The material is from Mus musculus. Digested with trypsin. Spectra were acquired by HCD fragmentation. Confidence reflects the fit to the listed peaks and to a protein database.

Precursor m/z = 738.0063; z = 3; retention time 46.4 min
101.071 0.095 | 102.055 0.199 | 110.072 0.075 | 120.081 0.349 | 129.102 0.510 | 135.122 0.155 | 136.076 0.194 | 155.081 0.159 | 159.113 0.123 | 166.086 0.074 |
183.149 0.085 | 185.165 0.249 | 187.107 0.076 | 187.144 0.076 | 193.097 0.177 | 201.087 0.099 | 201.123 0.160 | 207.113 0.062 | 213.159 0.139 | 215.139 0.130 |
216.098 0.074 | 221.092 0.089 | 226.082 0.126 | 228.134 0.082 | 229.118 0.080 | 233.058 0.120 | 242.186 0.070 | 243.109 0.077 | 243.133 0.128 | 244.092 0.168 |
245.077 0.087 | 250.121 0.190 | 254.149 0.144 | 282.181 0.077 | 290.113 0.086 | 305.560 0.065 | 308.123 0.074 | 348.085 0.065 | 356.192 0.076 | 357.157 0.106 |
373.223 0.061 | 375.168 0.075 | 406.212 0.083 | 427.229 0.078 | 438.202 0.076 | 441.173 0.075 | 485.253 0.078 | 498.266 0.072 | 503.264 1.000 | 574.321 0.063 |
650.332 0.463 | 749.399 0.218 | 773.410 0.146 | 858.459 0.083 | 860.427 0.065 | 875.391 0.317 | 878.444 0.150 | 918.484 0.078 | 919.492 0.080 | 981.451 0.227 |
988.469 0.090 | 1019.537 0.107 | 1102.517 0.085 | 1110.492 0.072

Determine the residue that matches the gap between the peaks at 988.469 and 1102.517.
The gap amounts to 114.048; the matching residue is asparagine (N) at residue mass 114.043.

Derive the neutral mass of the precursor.
From (m/z − 1.00728) × 3 we get 2210.997 Da.

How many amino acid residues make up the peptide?
The peptide is 20 residues long.

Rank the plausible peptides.
IKGTQCEDINECEVFPGVCK [very high]

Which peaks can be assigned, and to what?
  101.071 Q immonium
  102.055 E immonium
  120.081 F immonium
  129.102 y1-H2O
  242.186 b2
  250.121 y2
  254.149 internal PGV
  282.181 b3-NH3
  348.085 internal CED
  357.157 internal PGVC
  406.212 y4
  438.202 b8^2+
  503.264 y5
  650.332 y6
  749.399 y7
  860.427 y8-H2O
  875.391 b8
  878.444 y8
  981.451 y9
  988.469 b9
  1102.517 b10
  1110.492 y10

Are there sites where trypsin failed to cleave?
1: after K2.